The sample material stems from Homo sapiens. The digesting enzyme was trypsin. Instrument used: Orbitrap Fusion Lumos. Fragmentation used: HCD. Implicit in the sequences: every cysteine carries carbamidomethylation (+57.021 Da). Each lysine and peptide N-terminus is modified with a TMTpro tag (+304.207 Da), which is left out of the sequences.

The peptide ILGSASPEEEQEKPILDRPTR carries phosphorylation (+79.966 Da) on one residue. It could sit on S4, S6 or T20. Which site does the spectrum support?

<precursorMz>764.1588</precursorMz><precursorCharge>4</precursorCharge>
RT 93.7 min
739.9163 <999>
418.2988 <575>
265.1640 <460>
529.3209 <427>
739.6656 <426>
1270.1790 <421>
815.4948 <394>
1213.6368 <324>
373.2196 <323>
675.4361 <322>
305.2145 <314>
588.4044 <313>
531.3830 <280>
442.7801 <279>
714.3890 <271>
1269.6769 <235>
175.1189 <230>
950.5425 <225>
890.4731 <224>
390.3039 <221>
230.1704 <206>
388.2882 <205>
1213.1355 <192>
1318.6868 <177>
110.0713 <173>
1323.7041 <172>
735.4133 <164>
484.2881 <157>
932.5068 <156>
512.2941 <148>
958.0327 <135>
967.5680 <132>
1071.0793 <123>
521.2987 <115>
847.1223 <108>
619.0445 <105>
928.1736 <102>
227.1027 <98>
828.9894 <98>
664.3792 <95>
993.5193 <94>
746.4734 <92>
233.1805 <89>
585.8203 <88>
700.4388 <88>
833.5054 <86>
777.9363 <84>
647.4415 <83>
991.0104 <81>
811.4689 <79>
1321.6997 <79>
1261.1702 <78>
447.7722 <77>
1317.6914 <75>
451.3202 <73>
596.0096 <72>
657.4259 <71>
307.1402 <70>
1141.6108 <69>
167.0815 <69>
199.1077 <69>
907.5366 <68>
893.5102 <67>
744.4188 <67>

Localized to S6: ILGSAS[Phospho]PEEEQEKPILDRPTR. The fragment evidence, b4 at 675.4361 and b5 at 746.4734, agrees with S6 but not with S4. The modification must be on S6, not on T20, to fit y4^2+ at 265.1640, y3 at 373.2196 and y4 at 529.3209.

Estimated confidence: secure
Ions assigned: 175.1189 [y1], 373.2196 [y3], 529.3209 [y4], 265.1640 [y4^2+], 967.5680 [y8], 484.2881 [y8^2+], 700.4388 [y9^2+], 828.9894 [y11^2+], 893.5102 [y12^2+], 596.0096 [y12^3+], 958.0327 [y13^2+], 1071.0793 [y15^2+], 714.3890 [y15^3+], 418.2988 [b1], 531.3830 [b2], 588.4044 [b3], 675.4361 [b4], 746.4734 [b5], 512.2941 [y4-NH3], 950.5425 [y8-NH3], 1213.1355 [y19-H3PO4^2+], 1269.6769 [y20-H3PO4^2+], 657.4259 [b4-H2O], 815.4948 [b6-H3PO4], 390.3039 [a1], 647.4415 [a4], 739.6656 [parent-H3PO4^4+], 199.1077 [int PT], 227.1027 [int PE], 305.2145 [intact tag], 739.9163 [parent-H3PO4^4+ isotope], 1213.6368 [y19-H3PO4^2+ isotope], 1270.1790 [y20-H3PO4^2+ isotope]